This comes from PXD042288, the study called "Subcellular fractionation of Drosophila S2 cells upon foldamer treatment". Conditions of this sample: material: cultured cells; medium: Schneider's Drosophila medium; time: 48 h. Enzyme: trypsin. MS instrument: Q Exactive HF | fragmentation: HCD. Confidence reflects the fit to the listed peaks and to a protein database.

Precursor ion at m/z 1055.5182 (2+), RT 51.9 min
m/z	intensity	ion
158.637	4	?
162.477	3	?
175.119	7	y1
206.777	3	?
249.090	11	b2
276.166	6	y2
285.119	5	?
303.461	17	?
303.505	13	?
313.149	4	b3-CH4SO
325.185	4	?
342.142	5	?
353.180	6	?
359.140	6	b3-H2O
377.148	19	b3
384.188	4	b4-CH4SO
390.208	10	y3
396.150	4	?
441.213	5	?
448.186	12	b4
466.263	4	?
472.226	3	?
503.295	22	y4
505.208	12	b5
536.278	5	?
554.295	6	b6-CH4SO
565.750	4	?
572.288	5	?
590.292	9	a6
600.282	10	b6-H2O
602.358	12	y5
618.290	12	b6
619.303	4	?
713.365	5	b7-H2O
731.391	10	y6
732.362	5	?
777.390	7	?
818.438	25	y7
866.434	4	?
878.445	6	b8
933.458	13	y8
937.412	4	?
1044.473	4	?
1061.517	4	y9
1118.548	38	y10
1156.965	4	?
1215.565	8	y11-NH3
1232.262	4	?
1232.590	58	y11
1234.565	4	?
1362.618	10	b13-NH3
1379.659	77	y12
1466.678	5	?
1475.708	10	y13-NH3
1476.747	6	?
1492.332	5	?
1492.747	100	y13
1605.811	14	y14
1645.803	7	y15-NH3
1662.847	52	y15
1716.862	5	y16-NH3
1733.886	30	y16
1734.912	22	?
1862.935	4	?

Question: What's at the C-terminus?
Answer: Residue: arginine (R).

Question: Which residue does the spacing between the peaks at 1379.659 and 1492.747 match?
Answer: Observed difference: 113.088. Matching residue: leucine or isoleucine (L/I). Residue mass: 113.084.

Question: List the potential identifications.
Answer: M(ox)TQAGILFNGQDSEVLNTR - 99%

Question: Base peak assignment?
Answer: You are looking at y13 at m/z 1492.747, which corresponds to the last 13 residues (LFNGQDSEVLNTR), charge 1+.